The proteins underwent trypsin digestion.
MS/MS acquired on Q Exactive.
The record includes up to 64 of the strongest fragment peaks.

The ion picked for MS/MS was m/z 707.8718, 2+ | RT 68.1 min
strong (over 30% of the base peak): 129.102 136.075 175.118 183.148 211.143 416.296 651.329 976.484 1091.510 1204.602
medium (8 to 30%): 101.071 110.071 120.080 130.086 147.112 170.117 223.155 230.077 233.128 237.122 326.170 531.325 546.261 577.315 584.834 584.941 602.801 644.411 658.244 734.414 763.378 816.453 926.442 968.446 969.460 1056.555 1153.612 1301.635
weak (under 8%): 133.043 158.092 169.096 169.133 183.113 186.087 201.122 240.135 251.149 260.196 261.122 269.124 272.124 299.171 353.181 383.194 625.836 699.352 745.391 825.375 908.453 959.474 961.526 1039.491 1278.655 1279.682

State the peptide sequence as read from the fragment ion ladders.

The uncharged mass of the precursor at m/z 707.8718 (2+) is 1413.729 Da.

For the y series, read from the C-terminus and start from water plus a proton (19.018):
y1 175.118: +156.100 = R
y3 416.296: +241.178 = a gap that could be K + L/I
y4 531.325: +115.029 = D
y5 644.411: +113.086 = L/I
y7 816.453: +172.042 = a gap that could be D + G
y8 976.484: +160.031 = C(+57.02)
y9 1091.510: +115.026 = D
y10 1204.602: +113.092 = L/I
y11 1301.635: +97.033 = P
From: last y ion; to: whole peptide (MH+); difference: 113.10 = L/I

Reading, N- to C-terminus: LPLDC[+57.0215]<172.042>LD<241.178>R (unresolved stretches are given as masses). Read L as L or I.

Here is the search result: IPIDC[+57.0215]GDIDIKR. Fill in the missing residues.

GD weighs 172.048, for the gap of 172.042.
IK weighs 241.179, for the gap of 241.178.
Calculated mass 1413.729 Da; observed 1413.729 Da.

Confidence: 99%
Assigned peaks:
175.12  y1 +R
416.30  y3 +IK
531.33  y4 +D
644.41  y5 +I
816.45  y7 +GD
976.48  y8 +C[+57.0215]
1091.51  y9 +D
546.26  y9++
1204.60  y10 +I
602.80  y10++
1301.64  y11 +P
651.33  y11++
211.14  b2 +IP
158.09  y1-NH3
183.15  a2
699.35  p-NH3++
326.17  int PID
658.24  int PIDC[+57.0215]GD
133.04  immonium C(cam)